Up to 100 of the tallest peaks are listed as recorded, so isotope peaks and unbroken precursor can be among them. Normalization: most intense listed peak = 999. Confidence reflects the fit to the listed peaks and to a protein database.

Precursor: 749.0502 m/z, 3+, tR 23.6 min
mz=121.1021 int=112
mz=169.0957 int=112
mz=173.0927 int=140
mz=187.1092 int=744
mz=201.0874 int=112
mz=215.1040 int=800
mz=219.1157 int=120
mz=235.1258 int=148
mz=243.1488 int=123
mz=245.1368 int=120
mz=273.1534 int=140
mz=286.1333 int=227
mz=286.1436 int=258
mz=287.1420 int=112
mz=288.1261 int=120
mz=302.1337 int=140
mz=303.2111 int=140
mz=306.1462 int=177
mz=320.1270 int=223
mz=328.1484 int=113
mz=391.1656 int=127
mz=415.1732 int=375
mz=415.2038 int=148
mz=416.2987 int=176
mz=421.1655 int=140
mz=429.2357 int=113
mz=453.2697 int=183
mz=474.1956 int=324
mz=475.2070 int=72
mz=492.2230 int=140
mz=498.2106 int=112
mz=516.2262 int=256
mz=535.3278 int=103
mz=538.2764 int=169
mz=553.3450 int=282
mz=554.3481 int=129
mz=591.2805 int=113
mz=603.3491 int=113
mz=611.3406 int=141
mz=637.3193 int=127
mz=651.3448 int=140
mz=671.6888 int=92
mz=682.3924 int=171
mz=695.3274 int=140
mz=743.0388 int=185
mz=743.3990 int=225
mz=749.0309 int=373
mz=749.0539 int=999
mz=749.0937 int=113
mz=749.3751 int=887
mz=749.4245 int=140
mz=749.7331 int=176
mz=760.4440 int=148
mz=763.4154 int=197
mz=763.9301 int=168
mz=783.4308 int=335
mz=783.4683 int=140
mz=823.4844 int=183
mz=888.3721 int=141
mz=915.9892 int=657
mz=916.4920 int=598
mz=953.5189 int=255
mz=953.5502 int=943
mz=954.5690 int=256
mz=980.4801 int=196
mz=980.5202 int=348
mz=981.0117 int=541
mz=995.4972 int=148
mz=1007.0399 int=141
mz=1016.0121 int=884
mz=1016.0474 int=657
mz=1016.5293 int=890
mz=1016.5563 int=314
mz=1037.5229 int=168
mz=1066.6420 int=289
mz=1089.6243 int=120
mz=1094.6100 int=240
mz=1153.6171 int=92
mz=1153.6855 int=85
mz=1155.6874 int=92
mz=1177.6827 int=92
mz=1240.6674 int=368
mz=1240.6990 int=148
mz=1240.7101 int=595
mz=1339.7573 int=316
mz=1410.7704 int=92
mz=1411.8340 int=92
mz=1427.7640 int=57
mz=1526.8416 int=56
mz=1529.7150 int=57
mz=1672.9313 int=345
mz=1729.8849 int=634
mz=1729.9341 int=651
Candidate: DVAETGFDAVSSIGLTEHIGVK - firm
PTMs: none; Formula: C98H157N25O35; Precursor mass error: +0.6 ppm; Explained intensity: 44%; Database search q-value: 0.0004; Observed mass: 2244.129 Da; Order not fixed by the main ion series: D1-V2, G14-L15, H18-K22
Ions assigned:
187.1092  a2
215.1040  b2
286.1436  b3
306.1462  TGF internal
320.1270  GFD internal
391.1656  GFDA internal
498.2106  b5-18
516.2262  b5
553.3450  y5
554.3481  y5 isotope
682.3924  y6
743.0388  prec-18^3+
749.0539  prec^3+
763.4154  y15^2+
783.4308  y7
888.3721  b9-18
915.9892  y18^2+
916.4920  y18^2+ isotope
953.5502  y9
980.5202  y19^2+
1007.0399  y20-18^2+
1016.0121  y20^2+
1066.6420  y10
1153.6855  y11
1240.6990  y12
1339.7573  y13
1410.7704  y14
1672.9313  y16
1729.9341  y17

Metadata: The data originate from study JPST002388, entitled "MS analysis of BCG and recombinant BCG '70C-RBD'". Sauton medium cultures; culture filtrate and cell lysate separated by SDS-PAGE; 40 and 60 kDa bands excised, reduced, alkylated, in-gel trypsin digestion; nanoLC on TripleTOF 5600+ in data-dependent mode. The sample was digested using trypsin. Data acquired on TripleTOF 5600.